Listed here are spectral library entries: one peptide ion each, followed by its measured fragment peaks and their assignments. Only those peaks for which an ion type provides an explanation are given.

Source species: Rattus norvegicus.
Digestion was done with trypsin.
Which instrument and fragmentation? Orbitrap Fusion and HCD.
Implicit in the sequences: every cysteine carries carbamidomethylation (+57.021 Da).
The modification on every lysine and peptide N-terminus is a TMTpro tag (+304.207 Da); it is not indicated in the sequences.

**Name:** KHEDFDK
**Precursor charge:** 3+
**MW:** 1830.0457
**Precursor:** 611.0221
m/z	height	Annotation
305.214	66	whole tag
369.262	39	b1++
437.791	24	b2++
451.320	100	y1
502.312	18	b3++
559.826	52	b4++
566.347	26	y2
605.019	8	precursor-H2O+++
633.359	10	b5++
690.873	37	b6++
713.415	50	y3
737.516	16	b1
828.444	31	y4
939.471	7	y5-H2O
957.486	20	y5
1076.529	6	y6-H2O
1094.543	44	y6
1118.644	12	b4
$$$$
How sure: confident

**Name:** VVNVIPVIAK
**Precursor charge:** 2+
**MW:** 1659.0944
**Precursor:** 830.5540
m/z	height	Annotation
169.133	5	internal PV-CO
186.124	2	internal VN-CO
197.128	9	internal PV
214.119	8	internal VN
305.214	27	whole tag
310.212	9	internal VIP
313.187	11	internal VNV
327.203	2	internal NVI
376.288	36	a1
381.250	5	internal PVIA
404.283	82	b1
423.297	1	internal IPVI
426.271	3	internal VNVI
451.320	42	y1
475.356	4	a2
503.351	37	b2
522.357	49	y2
589.399	5	a3
599.389	2	b3-H2O
617.394	75	b3
635.441	29	y3
688.468	26	a4
716.462	100	b4
734.509	4	y4
812.520	3	b5-NH3
822.041	2	precursor-NH3++
926.597	1	b6
944.646	18	y6
997.670	1	a7
1025.668	7	b7
1043.714	3	y7
1138.752	3	b8
1157.758	6	y8
1209.789	2	b9
1256.825	4	y9
$$$$
How sure: confident

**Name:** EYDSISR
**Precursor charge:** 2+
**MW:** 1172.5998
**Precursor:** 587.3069
m/z	height	Annotation
136.076	4	imm. Y
157.108	2	y1-H2O
158.092	16	y1-NH3
173.129	4	internal SI-CO
175.119	52	y1
201.123	3	internal SI
244.140	2	y2-H2O
245.124	22	y2-NH3
262.151	7	y2
279.098	4	internal YD
288.155	2	internal SIS
305.214	6	whole tag
348.119	5	internal YDS-H2O
358.209	1	y3-NH3
366.129	7	internal YDS
375.235	4	y3
406.262	3	a1
434.257	15	b1
444.257	8	y4-H2O
445.240	4	y4-NH3
462.267	100	y4
560.267	3	y5-NH3
577.294	4	y5
578.302	8	precursor-H2O++
597.320	5	b2
712.347	32	b3
722.346	1	y6-H2O
723.331	3	y6-NH3
740.357	20	y6
771.384	4	a4
781.369	8	b4-H2O
799.379	26	b4
884.468	4	a5
894.453	2	b5-H2O
912.463	4	b5
$$$$
How sure: confident